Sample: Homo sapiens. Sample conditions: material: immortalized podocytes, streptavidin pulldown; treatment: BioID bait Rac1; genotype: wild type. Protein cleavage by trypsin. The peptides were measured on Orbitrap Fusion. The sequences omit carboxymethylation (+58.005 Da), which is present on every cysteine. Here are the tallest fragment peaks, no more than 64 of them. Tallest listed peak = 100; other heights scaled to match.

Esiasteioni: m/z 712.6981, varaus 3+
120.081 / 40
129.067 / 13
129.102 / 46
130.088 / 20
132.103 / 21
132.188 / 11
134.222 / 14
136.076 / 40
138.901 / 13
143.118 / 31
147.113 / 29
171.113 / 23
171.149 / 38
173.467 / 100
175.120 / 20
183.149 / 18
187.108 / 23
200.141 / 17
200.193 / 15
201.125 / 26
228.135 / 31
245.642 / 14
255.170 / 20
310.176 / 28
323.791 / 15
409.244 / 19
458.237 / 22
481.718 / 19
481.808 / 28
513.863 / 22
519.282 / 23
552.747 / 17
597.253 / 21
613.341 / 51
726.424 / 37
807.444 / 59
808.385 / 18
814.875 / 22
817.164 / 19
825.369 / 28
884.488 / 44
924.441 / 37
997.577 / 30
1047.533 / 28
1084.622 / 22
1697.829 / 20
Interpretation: LCHNALDVQSLSALGFVYK (high, 99%)
PTMs: only the fixed ones; Formula: C96H150N24O29S; Monoisotopic mass: 2135.0721 Da; Intensity explained: 39%; Bond coverage: 11 of 18; Protein match: Interferon-induced protein with tetratricopeptide repeats 5 (IFIT5, Q13325); Protein's organism: Homo sapiens; Measured neutral mass: 2135.072 Da; Order taken from the database: L1-A5, L6-D7, S12-A13, G15-F16
What each peak is: {"147.113": "y1", "310.176": "y2", "409.244": "y3", "613.341": "y5", "726.424": "y6", "884.488": "y8", "997.577": "y9", "1084.622": "y10", "597.253": "b5", "825.369": "b7", "924.441": "b8", "129.102": "y1-H2O", "130.088": "y1-NH3", "120.081": "immonium F", "136.076": "immonium Y"}